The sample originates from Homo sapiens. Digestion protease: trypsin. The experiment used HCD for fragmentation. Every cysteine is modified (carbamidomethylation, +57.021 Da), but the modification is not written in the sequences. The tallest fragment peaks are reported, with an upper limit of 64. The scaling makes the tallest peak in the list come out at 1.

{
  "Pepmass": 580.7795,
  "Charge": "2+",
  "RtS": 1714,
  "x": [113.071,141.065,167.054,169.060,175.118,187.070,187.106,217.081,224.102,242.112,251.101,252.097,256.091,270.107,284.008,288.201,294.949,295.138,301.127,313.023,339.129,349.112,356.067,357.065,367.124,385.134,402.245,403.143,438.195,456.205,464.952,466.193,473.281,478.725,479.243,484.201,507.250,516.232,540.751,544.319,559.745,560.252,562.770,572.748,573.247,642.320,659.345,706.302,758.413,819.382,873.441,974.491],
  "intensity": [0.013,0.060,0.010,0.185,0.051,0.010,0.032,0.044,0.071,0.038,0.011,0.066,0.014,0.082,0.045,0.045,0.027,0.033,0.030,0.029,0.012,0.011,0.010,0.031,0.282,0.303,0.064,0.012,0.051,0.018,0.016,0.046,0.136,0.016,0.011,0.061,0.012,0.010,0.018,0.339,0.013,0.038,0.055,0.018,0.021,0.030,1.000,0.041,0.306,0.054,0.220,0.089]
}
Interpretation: [Acetyl]-SGTDVDAANLR (confidence 99%)
Mods: acetylation on the N-terminus; Molecular formula: C46H77N15O20; Calculated monoisotopic mass: 1159.5469 Da; Matched intensity: 71%; Backbone bonds with an ion: 9 of 10; Protein's organism: Homo sapiens; Precursor neutral mass: 1159.544 Da
Annotated peaks: 169.060 b2-H2O, 175.118 y1, 187.070 b2, 217.081 TD internal, 270.107 b3-H2O, 288.201 y2, 385.134 b4-H2O, 402.245 y3, 403.143 b4, 473.281 y4, 484.201 b5-H2O, 507.250 y10-H2O++, 544.319 y5, 642.320 y6-NH3, 659.345 y6, 758.413 y7, 873.441 y8, 974.491 y9